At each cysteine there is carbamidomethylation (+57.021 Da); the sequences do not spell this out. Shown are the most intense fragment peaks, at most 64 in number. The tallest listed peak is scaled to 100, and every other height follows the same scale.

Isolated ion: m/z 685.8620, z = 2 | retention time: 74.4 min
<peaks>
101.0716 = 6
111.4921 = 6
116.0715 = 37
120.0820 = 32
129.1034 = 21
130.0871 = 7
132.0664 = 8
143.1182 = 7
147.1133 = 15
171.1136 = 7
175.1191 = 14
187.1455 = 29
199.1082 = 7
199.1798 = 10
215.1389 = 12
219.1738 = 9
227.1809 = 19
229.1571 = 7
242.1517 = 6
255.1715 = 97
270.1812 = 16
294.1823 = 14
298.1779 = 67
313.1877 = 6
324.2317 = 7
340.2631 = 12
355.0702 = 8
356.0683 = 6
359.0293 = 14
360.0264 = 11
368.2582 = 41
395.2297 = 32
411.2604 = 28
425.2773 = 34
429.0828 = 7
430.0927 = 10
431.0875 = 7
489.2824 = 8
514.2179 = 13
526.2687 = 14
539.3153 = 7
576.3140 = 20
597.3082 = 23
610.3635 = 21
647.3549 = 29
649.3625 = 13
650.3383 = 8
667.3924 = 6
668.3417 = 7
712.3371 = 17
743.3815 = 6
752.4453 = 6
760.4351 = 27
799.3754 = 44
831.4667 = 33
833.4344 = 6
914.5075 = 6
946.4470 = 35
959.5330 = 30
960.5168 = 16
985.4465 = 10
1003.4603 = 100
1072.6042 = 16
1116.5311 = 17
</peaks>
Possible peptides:
* (+27.99)-LLLGFSDAMTFK	0.45
* (+27.99)-ILLGFSDAMTFK	0.45
Leucine and isoleucine cannot be told apart here.
Observed mass: 1369.709 Da
Annotation, taking the likeliest candidate: 120.0820 immonium F, 129.1034 y1-18, 130.0871 y1-17, 143.1182 LG-28 internal, 147.1133 y1, 171.1136 LG internal, 255.1715 b2, 294.1823 y2, 340.2631 a3, 368.2582 b3, 395.2297 y3, 425.2773 b4, 526.2687 y4, 597.3082 y5, 712.3371 y6, 799.3754 y7, 946.4470 y8, 985.4465 y9-18, 1003.4603 y9

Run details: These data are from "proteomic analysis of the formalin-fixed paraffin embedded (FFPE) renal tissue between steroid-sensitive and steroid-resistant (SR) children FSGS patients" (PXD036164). Species of origin: Homo sapiens. Recorded for this sample: material: kidney biopsy, formalin-fixed paraffin-embedded; clinical group: focal segmental glomerulosclerosis (children). The proteins had been digested by trypsin. Fragmentation was carried out by HCD, with Q Exactive HF as the instrument.